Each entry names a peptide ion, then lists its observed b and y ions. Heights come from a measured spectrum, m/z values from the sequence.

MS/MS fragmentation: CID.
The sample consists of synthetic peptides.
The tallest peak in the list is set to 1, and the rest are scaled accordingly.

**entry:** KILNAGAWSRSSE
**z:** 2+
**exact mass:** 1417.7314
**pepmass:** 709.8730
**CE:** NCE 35
879.396(1.00) y8;
1177.560(0.73) y11;
636.346(0.60) b12++;
1064.476(0.57) y10;
950.433(0.46) y9;
751.337(0.42) y6;
565.258(0.24) y5;
1290.644(0.24) y12;
822.374(0.20) y7;
645.826(0.19) y12++;
540.350(0.16) b5;
549.314(0.15) b10++;
668.409(0.15) b7;
478.226(0.10) y4;
854.488(0.10) b8;
592.830(0.09) b11++;
355.270(0.08) b3;
299.190(0.04) b6++;
597.372(0.04) b6;
941.520(0.04) b9;
469.313(0.03) b4;
242.186(0.03) b2;
589.283(0.02) y11++;
322.124(0.01) y3;
1097.621(0.01) b10;
1184.653(0.01) b11;
235.092(0.01) y2;
471.264(0.01) b9++;
440.201(0.01) y8++;
475.720(0.01) y9++;
1271.686(0.01) b12;
376.172(0.01) y6++
$$$$

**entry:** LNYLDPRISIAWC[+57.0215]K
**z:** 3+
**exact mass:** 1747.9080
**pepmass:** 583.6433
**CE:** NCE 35
565.811(1.00) y9++;
761.398(0.53) y12++;
619.309(0.32) b5;
679.866(0.17) y11++;
623.324(0.14) y10++;
818.419(0.07) y13++;
228.134(0.05) b2;
391.198(0.05) b3;
504.282(0.02) b4;
564.260(0.02) y4;
493.223(0.01) y3;
493.277(0.01) b8++;
628.854(0.01) b11++;
517.284(0.01) y8++;
764.376(0.01) y6;
339.176(0.01) y5++;
593.335(0.01) b10++;
677.344(0.01) y5;
439.234(0.01) y7++;
307.143(0.01) y2;
721.893(0.01) b12++;
282.634(0.01) y4++;
877.460(0.01) y7;
382.692(0.01) y6++;
1130.614(0.01) y9;
985.547(0.01) b8;
1072.579(0.01) b9;
872.462(0.01) b7;
247.115(0.01) y3++
$$$$

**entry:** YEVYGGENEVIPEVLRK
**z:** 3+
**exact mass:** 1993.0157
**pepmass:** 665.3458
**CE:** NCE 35
851.462(1.00) y15++;
801.928(0.75) y14++;
720.396(0.44) y13++;
293.113(0.28) b2;
392.182(0.12) b3;
691.886(0.11) y12++;
915.983(0.04) y16++;
555.245(0.04) b4;
741.462(0.04) y6;
371.235(0.03) y6++;
924.462(0.02) b16++;
644.409(0.02) y5;
598.854(0.02) y10++;
854.546(0.02) y7;
612.266(0.02) b5;
1140.484(0.01) b10;
1041.416(0.01) b9;
427.777(0.01) y7++;
541.832(0.01) y9++;
515.366(0.01) y4;
1253.568(0.01) b11;
912.373(0.01) b8;
477.311(0.01) y8++;
953.614(0.01) y8;
416.298(0.01) y3;
1196.700(0.01) y10;
258.187(0.01) y4++;
1082.657(0.01) y9;
303.214(0.01) y2;
322.708(0.01) y5++;
1479.664(0.01) b13
$$$$

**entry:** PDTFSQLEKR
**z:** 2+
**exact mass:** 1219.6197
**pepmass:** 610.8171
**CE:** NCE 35
504.777(1.00) y8++;
760.431(0.40) y6;
303.214(0.36) y2;
562.291(0.23) y9++;
907.500(0.17) y7;
1008.547(0.16) y8;
918.420(0.15) b8;
673.399(0.13) y5;
545.341(0.12) y4;
432.257(0.10) y3;
314.135(0.08) b3;
1046.515(0.07) b9;
213.087(0.06) b2;
1123.574(0.04) y9;
461.203(0.04) b4;
548.235(0.04) b5;
789.378(0.04) b7;
676.294(0.03) b6;
380.719(0.03) y6++;
454.253(0.03) y7++;
175.119(0.03) y1;
523.761(0.02) b9++;
337.203(0.01) y5++
$$$$